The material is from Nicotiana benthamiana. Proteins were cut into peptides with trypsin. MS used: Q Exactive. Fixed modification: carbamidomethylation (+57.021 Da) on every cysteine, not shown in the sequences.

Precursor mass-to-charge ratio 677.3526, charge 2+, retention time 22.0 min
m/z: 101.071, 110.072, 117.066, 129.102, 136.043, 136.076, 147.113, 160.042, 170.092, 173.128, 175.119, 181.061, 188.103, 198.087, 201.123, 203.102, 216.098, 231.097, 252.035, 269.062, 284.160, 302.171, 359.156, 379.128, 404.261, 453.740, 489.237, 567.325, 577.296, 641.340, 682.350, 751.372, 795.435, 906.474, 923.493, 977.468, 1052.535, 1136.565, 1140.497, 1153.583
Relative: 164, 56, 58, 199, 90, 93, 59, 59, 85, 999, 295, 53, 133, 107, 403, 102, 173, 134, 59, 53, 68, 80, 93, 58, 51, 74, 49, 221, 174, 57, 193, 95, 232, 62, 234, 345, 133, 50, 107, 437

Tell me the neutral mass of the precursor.
1352.691 Da = 2 × (m/z − 1.00728).

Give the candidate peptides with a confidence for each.
TVTEQLDYTKR
Estimated probability: 99%

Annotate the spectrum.
m/z 101.071: immonium Q
m/z 136.076: immonium Y
m/z 173.128: a2
m/z 175.119: y1
m/z 201.123: b2
m/z 203.102: internal-TE-CO
m/z 231.097: internal-TE
m/z 284.160: b3-H2O
m/z 302.171: b3
m/z 359.156: internal-TEQ
m/z 404.261: y3
m/z 453.740: y7-NH3^2
m/z 567.325: y4
m/z 577.296: y9^2
m/z 682.350: y5
m/z 795.435: y6
m/z 906.474: y7-NH3
m/z 923.493: y7
m/z 1052.535: y8
m/z 1136.565: y9-NH3
m/z 1153.583: y9